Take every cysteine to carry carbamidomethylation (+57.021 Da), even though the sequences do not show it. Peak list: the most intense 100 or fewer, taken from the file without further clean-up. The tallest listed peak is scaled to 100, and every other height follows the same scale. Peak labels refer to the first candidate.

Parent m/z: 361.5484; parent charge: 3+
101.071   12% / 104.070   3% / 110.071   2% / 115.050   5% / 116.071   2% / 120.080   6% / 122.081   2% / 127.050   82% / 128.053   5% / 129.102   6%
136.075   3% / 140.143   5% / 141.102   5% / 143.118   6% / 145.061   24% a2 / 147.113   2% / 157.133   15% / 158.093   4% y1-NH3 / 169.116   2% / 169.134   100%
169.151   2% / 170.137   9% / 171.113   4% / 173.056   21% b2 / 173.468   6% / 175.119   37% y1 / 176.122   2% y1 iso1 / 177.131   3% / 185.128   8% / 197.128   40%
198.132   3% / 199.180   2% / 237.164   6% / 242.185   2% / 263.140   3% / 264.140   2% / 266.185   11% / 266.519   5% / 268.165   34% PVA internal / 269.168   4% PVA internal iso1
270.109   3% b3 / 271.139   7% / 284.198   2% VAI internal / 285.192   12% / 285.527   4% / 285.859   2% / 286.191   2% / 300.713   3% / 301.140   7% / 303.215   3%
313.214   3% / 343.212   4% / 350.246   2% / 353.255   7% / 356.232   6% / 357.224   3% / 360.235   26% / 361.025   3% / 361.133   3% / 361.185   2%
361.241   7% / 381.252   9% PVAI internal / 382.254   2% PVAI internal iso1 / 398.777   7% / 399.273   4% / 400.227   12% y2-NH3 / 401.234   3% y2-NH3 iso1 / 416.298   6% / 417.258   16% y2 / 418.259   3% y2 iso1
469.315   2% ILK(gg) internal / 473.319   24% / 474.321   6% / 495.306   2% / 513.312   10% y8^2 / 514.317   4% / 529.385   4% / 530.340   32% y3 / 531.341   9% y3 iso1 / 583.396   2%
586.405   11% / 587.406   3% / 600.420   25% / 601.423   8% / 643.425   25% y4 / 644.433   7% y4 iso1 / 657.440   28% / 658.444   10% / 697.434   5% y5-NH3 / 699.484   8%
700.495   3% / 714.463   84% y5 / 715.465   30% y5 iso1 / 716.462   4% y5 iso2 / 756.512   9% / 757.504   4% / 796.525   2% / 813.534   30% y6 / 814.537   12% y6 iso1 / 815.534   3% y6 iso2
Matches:
1. GDPVAILK(gg)R 99%
Modified residues: a diglycine remnant of ubiquitin on K8
Formula: C47H83N15O14
Theoretical neutral mass: 1081.6244 Da
Mass error: -0.9 ppm
Share of listed intensity explained: 40%
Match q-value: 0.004
Taxon: Mus musculus
Observed mass: 1081.623 Da

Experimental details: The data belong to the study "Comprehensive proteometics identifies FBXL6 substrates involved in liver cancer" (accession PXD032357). The biological material was derived from Mus musculus. The study asks how FBXL6 overexpression in hepatocytes drives hepatocellular carcinoma by profiling ubiquitinated proteins. Liver tissues were compared: normal liver, tumour-adjacent tissue and HCC tumours from Fbxl6 LSL;Alb-Cre and Alb-Cre mice, with two replicates per tissue group. Experimental condition: material: liver tissue; health: hepatocellular carcinoma. For digestion, trypsin was used. The fragmentation method was HCD, and the measurements were made on Orbitrap Fusion.